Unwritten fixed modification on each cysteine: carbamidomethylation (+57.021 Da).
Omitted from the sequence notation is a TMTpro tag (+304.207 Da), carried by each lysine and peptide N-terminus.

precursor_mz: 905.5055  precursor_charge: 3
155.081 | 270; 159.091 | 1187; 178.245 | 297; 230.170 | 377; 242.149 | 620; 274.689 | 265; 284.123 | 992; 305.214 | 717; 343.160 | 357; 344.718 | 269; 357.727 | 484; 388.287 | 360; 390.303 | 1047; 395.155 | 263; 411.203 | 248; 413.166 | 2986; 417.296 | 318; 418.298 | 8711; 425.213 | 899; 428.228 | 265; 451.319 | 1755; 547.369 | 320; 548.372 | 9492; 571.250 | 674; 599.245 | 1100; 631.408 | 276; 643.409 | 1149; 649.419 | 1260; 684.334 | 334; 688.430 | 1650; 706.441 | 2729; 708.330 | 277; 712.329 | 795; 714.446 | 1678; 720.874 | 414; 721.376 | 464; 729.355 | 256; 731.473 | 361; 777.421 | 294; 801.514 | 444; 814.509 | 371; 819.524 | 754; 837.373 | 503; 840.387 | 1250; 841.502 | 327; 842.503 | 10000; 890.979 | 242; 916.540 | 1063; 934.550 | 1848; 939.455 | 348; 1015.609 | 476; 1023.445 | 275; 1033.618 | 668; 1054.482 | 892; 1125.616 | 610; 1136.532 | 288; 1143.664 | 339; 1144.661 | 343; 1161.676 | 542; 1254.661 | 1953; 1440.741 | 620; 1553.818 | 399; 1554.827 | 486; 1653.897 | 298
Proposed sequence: IPQAQPGEEWLQVDLGTPK
Probability: 0.99
Mods: only the fixed ones
Calculated monoisotopic mass: 2713.4936 Da
Share of listed intensity explained: 86%
Bond coverage: 15 of 18
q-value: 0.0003
Protein match: Neuropilin-2 (NRP2, O60462)
Location: 478-496
Neutral mass: 2713.495 Da
Identified fragments: 155.081 (internal-PG), 159.091 (Imm-W), 242.149 (internal-LQ), 274.689 (y2++), 284.123 (internal-PGE), 305.214 (cleaved tag), 343.160 (internal-QVD), 344.718 (y4-H2O++), 390.303 (a1+), 413.166 (internal-PGEE), 418.298 (b1+), 425.213 (internal-PQAQ), 428.228 (internal-WLQ), 451.319 (y1+), 548.372 (y2+), 599.245 (internal-PGEEW), 631.408 (y3-H2O+), 643.409 (b3+), 649.419 (y3+), 688.430 (y4-H2O+), 706.441 (y4+), 712.329 (internal-PGEEWL), 714.446 (b4+), 801.514 (y5-H2O+), 814.509 (a5+), 819.524 (y5+), 842.503 (b5+), 916.540 (y6-H2O+), 934.550 (y6+), 1015.609 (y7-H2O+), 1033.618 (y7+), 1125.616 (b8+), 1143.664 (y8-H2O+), 1144.661 (y8-NH3+), 1161.676 (y8+), 1254.661 (b9+), 1440.741 (b10+), 1553.818 (b11+), 1554.827 (b11+ iso1)

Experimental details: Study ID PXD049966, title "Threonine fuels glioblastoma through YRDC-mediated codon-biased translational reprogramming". The sample was taken from Homo sapiens. Conditions of this sample: strain: GSC456; material: glioblastoma stem cells; health: glioblastoma; fraction: 04. Enzyme: trypsin. For these measurements the instrument was Orbitrap Fusion Lumos and fragmentation was done by HCD.